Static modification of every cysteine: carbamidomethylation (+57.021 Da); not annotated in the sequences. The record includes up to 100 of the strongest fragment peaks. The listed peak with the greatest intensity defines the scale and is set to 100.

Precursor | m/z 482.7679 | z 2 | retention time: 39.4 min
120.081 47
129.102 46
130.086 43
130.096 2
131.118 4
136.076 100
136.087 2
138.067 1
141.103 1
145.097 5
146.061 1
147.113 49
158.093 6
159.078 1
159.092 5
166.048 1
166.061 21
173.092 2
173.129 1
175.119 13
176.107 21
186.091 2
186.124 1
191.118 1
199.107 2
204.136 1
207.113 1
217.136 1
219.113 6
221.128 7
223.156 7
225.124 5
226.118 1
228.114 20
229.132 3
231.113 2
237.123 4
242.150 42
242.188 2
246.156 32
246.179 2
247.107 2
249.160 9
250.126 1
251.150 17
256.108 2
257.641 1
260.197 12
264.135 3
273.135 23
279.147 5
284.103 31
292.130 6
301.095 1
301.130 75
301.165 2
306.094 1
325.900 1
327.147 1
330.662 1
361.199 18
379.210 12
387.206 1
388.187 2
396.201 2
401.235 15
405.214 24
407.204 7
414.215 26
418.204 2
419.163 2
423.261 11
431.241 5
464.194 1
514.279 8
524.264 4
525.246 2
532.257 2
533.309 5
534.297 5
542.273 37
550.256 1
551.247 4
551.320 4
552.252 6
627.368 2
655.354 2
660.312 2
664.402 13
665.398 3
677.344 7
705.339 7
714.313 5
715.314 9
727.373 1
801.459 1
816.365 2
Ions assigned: y1 = 147.113 | y2 = 260.197 | y3 = 423.261 | y4 = 551.320 | y5 = 664.402 | y6 = 801.459 | y6^2+ = 401.235 | b2 = 301.130 | b3 = 414.215 | b4 = 542.273 | b5 = 705.339 | y1-H2O = 129.102 | y1-NH3 = 130.086 | y2-H2O = 242.188 | y4-H2O = 533.309 | y4-NH3 = 534.297 | b3-H2O = 396.201 | b4-H2O = 524.264 | b4-NH3 = 525.246 | a2 = 273.135 | a4 = 514.279 | a5 = 677.344 | internal HL-CO = 223.156 | internal LQ = 242.150 | internal HL = 251.150 | internal QY-CO = 264.135 | internal QY = 292.130 | internal HLQ = 379.210 | internal LQY = 405.214 | imm. Y = 136.076
Interpretation: YHLQYIK (firm, 99%)
PTMs: none | Formula: C47H69N11O11 | Calculated monoisotopic mass: 963.5178 Da | Matched intensity: 63% | Source protein: Oligopeptide/dipeptide ABC transporter, peptide-binding protein (TDE_1273, Q73N82) | Location: 137-143 | Measured neutral mass: 963.521 Da | Order not fixed by the main ion series: none

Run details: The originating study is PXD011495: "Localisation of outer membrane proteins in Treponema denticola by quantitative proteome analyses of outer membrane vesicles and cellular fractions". Taxonomy: Treponema denticola ATCC 35405. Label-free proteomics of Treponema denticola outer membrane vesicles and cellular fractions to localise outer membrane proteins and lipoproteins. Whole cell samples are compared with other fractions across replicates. Experimental condition: strain: ATCC 35405. Digestion was done with trypsin. The instrument in this experiment was Q Exactive; ions were fragmented by HCD.